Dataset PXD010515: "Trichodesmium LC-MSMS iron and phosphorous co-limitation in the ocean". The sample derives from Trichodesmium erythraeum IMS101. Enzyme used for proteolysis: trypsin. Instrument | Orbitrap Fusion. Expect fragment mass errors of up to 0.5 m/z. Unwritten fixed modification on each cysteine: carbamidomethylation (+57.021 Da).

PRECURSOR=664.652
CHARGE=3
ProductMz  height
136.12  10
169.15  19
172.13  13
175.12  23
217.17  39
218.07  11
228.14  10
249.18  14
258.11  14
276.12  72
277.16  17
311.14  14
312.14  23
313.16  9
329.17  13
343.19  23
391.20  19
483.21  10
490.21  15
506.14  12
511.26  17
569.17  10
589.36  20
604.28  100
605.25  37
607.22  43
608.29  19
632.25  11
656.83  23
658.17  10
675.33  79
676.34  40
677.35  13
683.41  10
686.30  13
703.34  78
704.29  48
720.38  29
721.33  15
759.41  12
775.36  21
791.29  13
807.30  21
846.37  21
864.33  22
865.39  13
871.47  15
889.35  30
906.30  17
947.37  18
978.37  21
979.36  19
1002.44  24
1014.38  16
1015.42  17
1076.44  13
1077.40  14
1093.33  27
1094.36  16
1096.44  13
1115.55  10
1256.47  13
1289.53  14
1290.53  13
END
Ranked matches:
1) RADFNVPVDNGSITDDTR: confident
Explained intensity: 57%
Source protein: Phosphoglycerate kinase (pgk, Q10Z46)
Protein's organism: Trichodesmium erythraeum
Precursor neutral mass: 1990.934 Da
Peptide ends: one end was not made by the enzyme
Labelled peaks: 172.13 = b(3)²⁺, 175.12 = y(1), 228.14 = b(2), 258.11 = y(2)-H2O, 276.12 = y(2), 343.19 = b(3), 391.20 = y(3), 490.21 = b(4), 506.14 = y(4), 604.28 = b(5), 605.25 = b(5)+i, 607.22 = y(5), 608.29 = y(5)+i, 675.33 = a(6), 703.34 = b(6), 720.38 = y(6), 721.33 = y(6)+i, 807.30 = y(7), 846.37 = y(8)-H2O, 864.33 = y(8), 865.39 = y(8)+i, 871.47 = a(8), 978.37 = y(9), 1014.38 = b(9), 1076.44 = y(10)-NH3, 1093.33 = y(10), 1094.36 = y(10)+i, 1289.53 = y(12), 1290.53 = y(12)+i